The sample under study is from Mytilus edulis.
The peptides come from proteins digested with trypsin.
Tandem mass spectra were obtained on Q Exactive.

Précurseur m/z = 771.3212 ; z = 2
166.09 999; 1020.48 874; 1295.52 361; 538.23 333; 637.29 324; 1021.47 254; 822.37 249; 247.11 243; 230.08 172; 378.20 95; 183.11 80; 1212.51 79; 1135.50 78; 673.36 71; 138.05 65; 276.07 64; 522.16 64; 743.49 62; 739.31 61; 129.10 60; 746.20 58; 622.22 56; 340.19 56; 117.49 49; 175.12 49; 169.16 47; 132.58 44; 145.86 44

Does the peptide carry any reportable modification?
Yes, as follows: oxidation on M2, carbamidomethylation on C3 and carbamidomethylation on C10.

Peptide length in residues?
A total of 14 residues.

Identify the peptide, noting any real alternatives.
- VM(ox)C(cam)DPTGQVC(cam)SSGK [0.99]

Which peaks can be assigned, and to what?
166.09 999 unknown; 1020.48 874 y10; 1295.52 361 y12; 538.23 333 y5; 637.29 324 y6; 1021.47 254 unknown; 822.37 249 y8; 247.11 243 b2; 230.08 172 unknown; 378.20 95 y4; 183.11 80 b2-CH4SO; 1212.51 79 unknown; 1135.50 78 y11; 673.36 71 unknown; 138.05 65 unknown; 276.07 64 int C(cam)D; 522.16 64 b4; 743.49 62 unknown; 739.31 61 unknown; 129.10 60 y1-H2O; 746.20 58 unknown; 622.22 56 unknown; 340.19 56 unknown; 117.49 49 unknown; 175.12 49 unknown; 169.16 47 unknown; 132.58 44 unknown; 145.86 44 unknown

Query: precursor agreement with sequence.
With a calculated m/z of 771.3233, the error comes to -2.7 ppm.